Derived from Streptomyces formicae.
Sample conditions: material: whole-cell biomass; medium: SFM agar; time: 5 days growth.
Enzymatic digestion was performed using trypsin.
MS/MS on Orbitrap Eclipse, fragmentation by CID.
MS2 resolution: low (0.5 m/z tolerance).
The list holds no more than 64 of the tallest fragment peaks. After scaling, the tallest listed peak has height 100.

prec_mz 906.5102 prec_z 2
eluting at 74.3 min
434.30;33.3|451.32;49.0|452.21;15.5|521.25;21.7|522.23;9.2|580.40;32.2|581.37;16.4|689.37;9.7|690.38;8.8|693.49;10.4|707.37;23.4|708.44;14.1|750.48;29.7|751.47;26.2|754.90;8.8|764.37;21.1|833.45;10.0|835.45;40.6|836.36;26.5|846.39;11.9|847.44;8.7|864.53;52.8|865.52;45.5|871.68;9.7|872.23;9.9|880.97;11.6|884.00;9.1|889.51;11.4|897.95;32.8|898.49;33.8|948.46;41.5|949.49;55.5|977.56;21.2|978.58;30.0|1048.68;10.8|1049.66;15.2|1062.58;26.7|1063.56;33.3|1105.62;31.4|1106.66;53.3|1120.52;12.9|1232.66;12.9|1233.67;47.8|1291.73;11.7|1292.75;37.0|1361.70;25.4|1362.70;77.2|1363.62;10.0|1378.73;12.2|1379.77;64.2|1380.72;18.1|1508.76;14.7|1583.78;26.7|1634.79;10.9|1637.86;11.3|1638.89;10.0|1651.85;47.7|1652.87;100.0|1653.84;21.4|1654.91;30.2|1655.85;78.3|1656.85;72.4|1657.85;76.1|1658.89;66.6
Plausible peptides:
  [+304.2071]-ESWGAINGLEK[+304.2071] (confidence 99%)
PTMs: a TMTpro tag on the N-terminus and a TMTpro tag on K11; Formula: C69[13C]14H132N16[15N]4O24; Precursor mass error: -0.9 ppm; Protein match: Superoxide dismutase (KY5_2762, A0A291Q7L3); Location: 54-64; Residues the ladder does not order: none
Fragment ions: {"451.32": "y1", "580.40": "y2", "693.49": "y3", "750.48": "y4", "864.53": "y5", "977.56": "y6", "1048.68": "y7", "1105.62": "y8", "1291.73": "y9", "1378.73": "y10", "434.30": "b1", "521.25": "b2", "707.37": "b3", "764.37": "b4", "835.45": "b5", "948.46": "b6", "1062.58": "b7", "1232.66": "b9", "1361.70": "b10", "689.37": "b3-H2O", "898.49": "precursor-NH3 2+", "452.21": "y1 isotope", "522.23": "b2 isotope", "581.37": "y2 isotope", "708.44": "b3 isotope", "836.36": "b5 isotope"}